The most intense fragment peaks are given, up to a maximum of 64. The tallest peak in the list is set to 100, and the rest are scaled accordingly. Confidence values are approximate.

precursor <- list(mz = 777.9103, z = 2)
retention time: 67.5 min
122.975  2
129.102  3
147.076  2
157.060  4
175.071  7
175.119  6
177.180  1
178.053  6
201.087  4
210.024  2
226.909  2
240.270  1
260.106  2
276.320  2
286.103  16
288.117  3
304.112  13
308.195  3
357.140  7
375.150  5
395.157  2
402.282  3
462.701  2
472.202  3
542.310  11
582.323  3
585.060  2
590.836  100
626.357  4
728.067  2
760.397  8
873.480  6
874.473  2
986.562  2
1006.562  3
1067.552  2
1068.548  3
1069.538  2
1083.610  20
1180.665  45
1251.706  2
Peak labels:
  175.119 y1
  472.202 y3
  542.310 b9^2+
  760.397 b6
  873.480 b7
  986.562 b8
  1083.610 b9
Proposed peptides:
1. IIM[Oxidation]KEEIIPC[Carbamidomethyl]HR: highly likely
Mods: oxidation on M3 and carbamidomethylation on C10; Calculated monoisotopic mass: 1553.8058 Da; Matched intensity: 18%; Cleavages seen: 5 of 11; Protein: Kelch repeat and BTB domain-containing protein 3 (Kbtbd3, Q8BHI4); Position in protein: 52-63; Species: Mus musculus; Neutral mass: 1553.806 Da; Residues whose order the peaks leave open: I1-E6, C10-H11

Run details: Organisms in this study: Homo sapiens and Mus musculus. The proteins had been digested by trypsin. Tandem mass spectra were obtained on Q Exactive.